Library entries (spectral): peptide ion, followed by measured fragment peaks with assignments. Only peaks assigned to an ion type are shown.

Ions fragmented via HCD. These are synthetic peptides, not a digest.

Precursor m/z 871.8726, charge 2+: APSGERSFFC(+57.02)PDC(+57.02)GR
[112.0867,3.8] (imm R-NH3)
[141.1021,6.1] (a_2)
[158.0923,4.6] (y_1-NH3)
[169.0970,4.7] (b_2)
[175.1187,11.1] (y_1)
[187.0719,2.9] (int. GE)
[232.1395,3.3] (y_2)
[373.1186,3.6] (int. C(+57.02)PD)
[375.1469,7.0] (y_3-NH3)
[392.1712,100.0] (y_3)
[581.2664,3.8] (b_6-NH3)
[587.2247,7.8] (y_5-NH3)
[598.2932,7.1] (b_6)
[604.2524,13.6] (y_5)
[651.2749,13.8] (y_10 2+)
[744.3203,4.3] (y_12 2+)
[747.2544,3.2] (y_6-NH3)
[764.2815,8.8] (y_6)
[787.8256,3.6] (y_13 2+)
[815.3709,3.4] (b_8-NH3)
[827.8423,12.6] (y_14-NH3 2+)
[832.3824,3.0] (b_8)
[836.3468,3.4] (y_14 2+)
[862.8690,44.9] (parent-H2O 2+)
[863.3632,61.4] (parent-NH3 2+)
[911.3529,9.5] (y_7)
[951.4727,3.4] (a_9)
[979.4576,6.8] (b_9)
[1058.4142,8.4] (y_8)
[1111.4957,3.9] (a_10)
[1122.4562,3.4] (b_10-NH3)
[1139.5039,12.5] (b_10)
[1145.4530,16.8] (y_9)
[1284.5215,4.1] (y_10-NH3)
[1334.5728,3.1] (b_12-NH3)
[1351.5743,64.4] (b_12)
[1470.5724,5.5] (y_12-NH3)
[1540.6396,3.5] (a_14)
[1557.6064,6.5] (y_13-NH3)
[1568.6387,4.5] (b_14)
Match confidence: near certain

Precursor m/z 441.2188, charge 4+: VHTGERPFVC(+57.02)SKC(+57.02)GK
[110.0716,100.0] (imm H)
[129.1025,96.0] (y_1-H2O)
[130.0866,25.0] (y_1-NH3)
[133.0434,30.5] (imm C(cam))
[147.1131,16.5] (y_1)
[159.0768,8.4] (int. TG)
[204.1345,23.2] (y_2)
[209.1400,24.6] (a_2)
[216.1348,8.4] (int. SK)
[237.1348,77.0] (b_2)
[239.1143,16.2] (int. HT)
[346.1550,7.8] (y_3-H2O)
[364.1650,54.2] (y_3)
[370.1654,14.6] (y_6 2+)
[376.1643,8.4] (int. C(+57.02)SK)
[416.4518,96.3] (y_14 4+)
[416.7023,68.9] (y_14 4+ M+1)
[436.7159,14.7] (parent-H2O 4+)
[436.9668,11.1] (parent-NH3 4+)
[444.2195,8.6] (int. TGER)
[453.7332,17.3] (b_8-H2O 2+)
[462.7391,26.5] (b_8 2+)
[475.5643,17.5] (y_12 3+)
[492.2612,16.5] (y_4)
[506.2333,17.9] (b_5-H2O)
[509.2470,51.5] (y_13 3+)
[541.7607,13.6] (y_9 2+)
[554.9327,24.4] (y_14 3+)
[579.2928,33.8] (y_5)
[684.3298,9.9] (y_11 2+)
[704.3295,7.6] (y_12-NH3 2+)
[712.8430,46.4] (y_12 2+)
[739.3232,37.4] (y_6)
[763.3662,15.8] (y_13 2+)
[838.3896,7.4] (y_7)
Match confidence: near certain

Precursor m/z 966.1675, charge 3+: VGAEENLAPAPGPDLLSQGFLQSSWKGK
[129.1025,1.4] (a_2)
[157.0974,1.2] (b_2)
[204.1343,1.8] (y_2)
[228.1344,3.0] (b_3)
[258.1088,1.7] (int. GAE)
[299.1719,1.4] (int. NLA)
[329.1816,1.5] (a_4)
[332.2292,1.4] (y_3)
[339.1660,1.6] (b_4-H2O)
[357.1770,5.0] (b_4)
[367.1616,2.5] (int. PGPD)
[387.1507,2.5] (int. GAEE)
[428.2147,1.4] (int. ENLA)
[458.2242,1.3] (a_5)
[468.2092,2.2] (b_5-H2O)
[486.2196,4.7] (b_5)
[518.3094,1.2] (y_4)
[535.2507,1.2] (int. PAPGPD)
[583.2352,7.2] (b_6-NH3)
[593.3319,1.2] (int. PGPDLL)
[600.2620,3.5] (b_6)
[676.8524,2.2] (y_12 2+)
[692.3730,2.3] (y_6)
[695.3338,1.5] (b_7-H2O)
[696.3206,10.3] (b_7-NH3)
[713.3474,8.9] (b_7)
[756.3893,2.7] (a_8)
[766.3732,2.9] (b_8-H2O)
[767.3585,9.4] (b_8-NH3)
[784.3845,16.8] (b_8)
[820.4307,1.8] (y_7)
[895.9766,1.7] (y_16 2+)
[933.5185,1.4] (y_8)
[952.4747,4.6] (b_10)
[960.1634,1.9] (parent-H2O 3+)
[964.0098,1.2] (y_18-H2O 2+)
[964.5059,1.9] (y_18-NH3 2+)
[973.0134,40.6] (y_18 2+)
[1008.5325,4.6] (y_19 2+)
[1048.0573,2.6] (y_20-H2O 2+)
[1048.5536,3.8] (y_20-NH3 2+)
[1057.0585,100.0] (y_20 2+)
[1083.5692,1.5] (y_21-H2O 2+)
[1092.5771,40.5] (y_21 2+)
[1137.6068,2.7] (y_10)
[1149.1196,6.1] (y_22 2+)
[1206.1407,6.2] (y_23 2+)
[1270.6643,3.8] (y_24 2+)
[1352.6984,2.8] (y_12)
[1578.8571,1.1] (y_14)
Match confidence: near certain

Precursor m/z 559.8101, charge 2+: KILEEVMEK
[129.1024,72.7] (y_1-H2O)
[130.0864,3.2] (y_1-NH3)
[147.1129,10.4] (y_1)
[199.1804,2.1] (int. IL-CO)
[214.1914,1.4] (a_2)
[224.1755,2.7] (b_2-H2O)
[225.1598,4.5] (b_2-NH3)
[227.1752,1.3] (int. IL)
[242.1862,13.3] (b_2)
[258.1447,3.9] (y_2-H2O)
[261.0906,1.1] (int. ME)
[276.1552,6.3] (y_2)
[327.2759,1.7] (a_3)
[337.2598,1.7] (b_3-H2O)
[338.2433,1.4] (b_3-NH3)
[355.2700,4.8] (b_3)
[407.1956,6.6] (y_3)
[484.3145,2.1] (b_4)
[506.2647,7.7] (y_4)
[550.8065,8.4] (parent-H2O 2+)
[551.2971,80.8] (parent-NH3 2+)
[613.3556,3.0] (b_5)
[635.3069,9.4] (y_5)
[712.4234,5.8] (b_6)
[764.3494,19.4] (y_6)
[843.4648,8.1] (b_7)
[877.4338,100.0] (y_7)
[972.5074,12.8] (b_8)
[990.5184,54.3] (y_8)
Match confidence: near certain

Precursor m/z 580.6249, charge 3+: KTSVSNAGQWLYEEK
[129.0661,6.7] (int. AG)
[129.1024,29.1] (y_1-H2O)
[136.0761,8.4] (imm Y)
[147.1131,13.9] (y_1)
[186.0874,13.7] (int. NA)
[258.1454,9.3] (y_2-H2O)
[276.1556,22.6] (y_2)
[293.1134,6.2] (int. YE)
[336.1735,5.9] (b_7-NH3 2+)
[344.6857,23.3] (b_7 2+)
[364.6820,7.0] (b_8-NH3 2+)
[373.1962,12.5] (b_8 2+)
[387.1863,11.4] (y_3-H2O)
[405.1987,15.3] (y_3)
[416.2514,12.9] (b_4)
[425.7037,17.1] (y_6-NH3 2+)
[428.7149,6.4] (b_9-NH3 2+)
[434.2159,12.8] (y_6 2+)
[437.2253,5.7] (b_9 2+)
[485.2692,5.4] (b_5-H2O)
[489.2388,13.2] (y_7-H2O 2+)
[498.2456,5.4] (y_7 2+)
[503.2863,6.3] (b_5)
[518.2469,5.3] (y_8-NH3 2+)
[530.2637,13.4] (b_10 2+)
[568.2617,92.6] (y_4)
[574.6281,9.1] (parent-H2O 3+)
[600.3010,11.0] (b_6-NH3)
[617.3248,45.6] (b_6)
[670.3500,6.1] (b_7-H2O)
[681.3464,71.5] (y_5)
[688.3616,28.5] (b_7)
[727.3702,5.5] (b_8-H2O)
[728.3561,5.3] (b_8-NH3)
[745.3849,23.9] (b_8)
[856.4168,8.0] (b_9-NH3)
[867.4252,100.0] (y_6)
[873.4435,47.1] (b_9)
[978.4565,10.3] (y_7-NH3)
[995.4918,13.3] (y_7)
[1035.4775,7.5] (y_8-NH3)
[1052.5065,20.4] (y_8)
[1059.5239,11.0] (b_10)
Match confidence: near certain

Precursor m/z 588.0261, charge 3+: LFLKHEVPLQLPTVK
[120.0811,4.5] (imm F)
[129.1026,3.4] (y_1-H2O)
[147.1131,4.2] (y_1)
[183.1495,11.4] (int. PL-CO)
[211.1444,7.9] (int. PL)
[233.1651,18.2] (a_2)
[246.1818,1.9] (y_2)
[261.1599,11.7] (b_2)
[339.2029,7.6] (int. PLQ)
[366.1777,3.1] (int. HEV)
[374.2449,1.8] (b_3)
[384.7242,13.4] (b_6 2+)
[426.2756,2.2] (y_4-H2O)
[434.2584,28.0] (b_7 2+)
[439.2807,1.6] (y_8-H2O 2+)
[439.7733,4.3] (y_8-NH3 2+)
[444.2823,23.4] (y_4)
[448.2846,100.0] (y_8 2+)
[452.2872,4.3] (int. PLQL)
[482.7848,7.8] (b_8 2+)
[494.2729,4.4] (int. KHEV)
[497.8199,2.0] (y_9 2+)
[508.2908,2.6] (int. LKHE)
[539.3267,8.0] (b_9 2+)
[557.3671,13.1] (y_5)
[603.3558,5.5] (b_10 2+)
[621.3878,5.1] (b_5-H2O)
[630.8704,5.6] (y_11 2+)
[639.3966,1.6] (b_5)
[659.8986,3.7] (b_11 2+)
[667.4152,3.1] (y_6-H2O)
[668.4005,5.9] (y_6-NH3)
[685.4252,27.6] (y_6)
[694.9176,2.7] (y_12 2+)
[751.4596,13.0] (y_13 2+)
[768.4419,15.2] (b_6)
[798.5096,12.9] (y_7)
[824.9969,6.3] (y_14 2+)
[839.5148,3.5] (a_7)
[849.4984,2.2] (b_7-H2O)
[867.5098,42.2] (b_7)
[895.5627,47.7] (y_8)
[994.6327,1.9] (y_9)
Match confidence: near certain